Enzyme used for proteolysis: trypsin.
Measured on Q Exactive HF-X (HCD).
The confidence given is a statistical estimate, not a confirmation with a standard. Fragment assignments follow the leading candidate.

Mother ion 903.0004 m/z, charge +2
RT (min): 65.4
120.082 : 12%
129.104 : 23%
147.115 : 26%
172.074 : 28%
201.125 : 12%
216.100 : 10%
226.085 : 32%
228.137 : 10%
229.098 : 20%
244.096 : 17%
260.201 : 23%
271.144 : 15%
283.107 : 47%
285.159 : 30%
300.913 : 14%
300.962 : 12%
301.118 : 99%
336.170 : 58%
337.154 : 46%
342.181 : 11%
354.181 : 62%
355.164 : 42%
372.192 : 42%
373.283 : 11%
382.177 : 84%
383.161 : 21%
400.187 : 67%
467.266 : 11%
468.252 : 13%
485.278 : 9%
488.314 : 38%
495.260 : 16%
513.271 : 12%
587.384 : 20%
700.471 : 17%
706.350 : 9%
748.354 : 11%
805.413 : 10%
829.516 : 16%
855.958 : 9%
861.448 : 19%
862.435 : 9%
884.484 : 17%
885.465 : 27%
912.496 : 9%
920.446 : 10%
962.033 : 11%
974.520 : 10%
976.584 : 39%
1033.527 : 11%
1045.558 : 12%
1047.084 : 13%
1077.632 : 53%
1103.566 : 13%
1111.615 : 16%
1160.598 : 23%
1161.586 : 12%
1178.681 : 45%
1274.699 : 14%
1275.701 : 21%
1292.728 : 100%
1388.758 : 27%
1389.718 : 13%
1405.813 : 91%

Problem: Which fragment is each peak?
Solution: 147.115 is y1 +K, 260.201 is y2 +I, 373.283 is y3 +I, 488.314 is y4 +D, 587.384 is y5 +V, 700.471 is y6 +L, 829.516 is y7 +E, 976.584 is y8 +F, 1077.632 is y9 +T, 1178.681 is y10 +T, 1292.728 is y11 +N, 1405.813 is y12 +I, 244.096 is b2 +EN, 301.118 is b3 +G, 400.187 is b4 +V, 513.271 is b5 +I, 129.104 is y1-H2O, 1275.701 is y11-NH3, 226.085 is b2-H2O, 283.107 is b3-H2O, 382.177 is b4-H2O, 383.161 is b4-NH3, 495.260 is b5-H2O, 216.100 is a2, 372.192 is a4, 485.278 is a5, 172.074 is int(NG), 228.137 is int(IN), 271.144 is int(NGV), 120.082 is Imm-F

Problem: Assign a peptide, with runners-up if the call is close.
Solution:
1. ENGVINTTFELVDIIK 0.99

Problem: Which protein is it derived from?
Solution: Ribosomal RNA small subunit methyltransferase H (rsmH, A0ABM9UZ91, Leuconostoc gasicomitatum), residues 175 to 190.

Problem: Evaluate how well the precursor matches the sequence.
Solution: The theoretical value, m/z 902.9882, yields a relative error of +13.5 ppm.

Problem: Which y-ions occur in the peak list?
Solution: y1, y2, y3, y4, y5, y6, y7, y8, y9, y10, y11 and y12.